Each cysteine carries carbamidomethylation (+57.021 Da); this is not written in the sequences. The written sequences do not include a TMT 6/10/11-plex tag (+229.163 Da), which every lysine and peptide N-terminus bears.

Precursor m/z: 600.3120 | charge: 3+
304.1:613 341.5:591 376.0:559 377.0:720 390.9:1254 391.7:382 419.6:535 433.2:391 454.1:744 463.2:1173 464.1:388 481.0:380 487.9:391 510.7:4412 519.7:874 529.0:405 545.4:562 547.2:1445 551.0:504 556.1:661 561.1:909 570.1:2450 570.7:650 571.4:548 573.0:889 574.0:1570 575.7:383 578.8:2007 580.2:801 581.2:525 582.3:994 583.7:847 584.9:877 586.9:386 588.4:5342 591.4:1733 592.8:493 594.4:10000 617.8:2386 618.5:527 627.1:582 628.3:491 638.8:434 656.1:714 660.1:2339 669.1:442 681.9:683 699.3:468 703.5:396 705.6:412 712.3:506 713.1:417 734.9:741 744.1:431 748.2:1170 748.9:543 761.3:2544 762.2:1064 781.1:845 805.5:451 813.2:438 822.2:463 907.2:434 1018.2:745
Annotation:
304.1	y2
547.2	y4
660.1	y5
761.3	y6
1018.2	y9
781.1	b5
463.2	b7++
519.7	b8++
570.1	b9++
748.2	b12++
529.0	y4-H2O
510.7	b8-H2O++
561.1	b9-H2O++
617.8	b10-H2O++
594.4	prec-H2O+++
762.2	y6 isotope
Leading candidate: AYM(ox)AVGSLTINEER (almost certain, 99%)
Elemental formula: C74[13C]4H128N19[15N]O26S; Share of listed intensity explained: 48%; Cleavages seen: 6 of 13; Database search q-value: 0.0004; Observed mass: 1797.914 Da

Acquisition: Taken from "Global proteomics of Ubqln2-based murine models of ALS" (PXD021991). The study's record names Homo sapiens and Mus musculus. Proteolysis was carried out with trypsin. Peptides were fragmented with CID. Fragment tolerance: 0.5 m/z.